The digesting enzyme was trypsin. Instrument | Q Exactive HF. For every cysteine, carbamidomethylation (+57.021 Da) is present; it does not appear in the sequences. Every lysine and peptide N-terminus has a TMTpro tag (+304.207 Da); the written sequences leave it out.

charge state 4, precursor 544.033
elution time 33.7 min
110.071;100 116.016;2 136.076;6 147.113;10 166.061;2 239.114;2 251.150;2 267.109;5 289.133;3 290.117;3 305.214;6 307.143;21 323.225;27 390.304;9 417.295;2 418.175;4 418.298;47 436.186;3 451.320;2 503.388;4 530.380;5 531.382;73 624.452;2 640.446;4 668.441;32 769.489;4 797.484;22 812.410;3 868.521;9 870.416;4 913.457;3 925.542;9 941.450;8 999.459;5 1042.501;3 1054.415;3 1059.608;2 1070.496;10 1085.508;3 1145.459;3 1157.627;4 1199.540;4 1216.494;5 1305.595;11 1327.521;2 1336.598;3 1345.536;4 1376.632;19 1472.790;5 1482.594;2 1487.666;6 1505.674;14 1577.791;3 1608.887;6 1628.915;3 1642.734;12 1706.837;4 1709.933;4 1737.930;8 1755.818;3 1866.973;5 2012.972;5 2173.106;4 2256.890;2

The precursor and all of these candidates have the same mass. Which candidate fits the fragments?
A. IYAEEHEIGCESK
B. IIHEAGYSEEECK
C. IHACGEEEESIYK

The answer is B, IIHEAGYSEEECK.

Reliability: 99%
Peak labels: imm. H at 110.071, b2 at 531.382, b1 at 418.298, b3 at 668.441, b4 at 797.484, y9 at 1376.632, y10 at 1505.674, y11 at 1642.734, y8 at 1305.595, b6 at 925.542, b5 at 868.521, a1 at 390.304, imm. Y at 136.076, tag ion at 305.214, y10-H2O at 1487.666, internal HE at 267.109, a3 at 640.446, prec at 2173.106, a4 at 769.489, b8-H2O at 1157.627, a2 at 503.388, y12 at 1755.818, y6 at 1085.508, y1 at 451.320, internal IH at 251.150, internal HE-CO at 239.114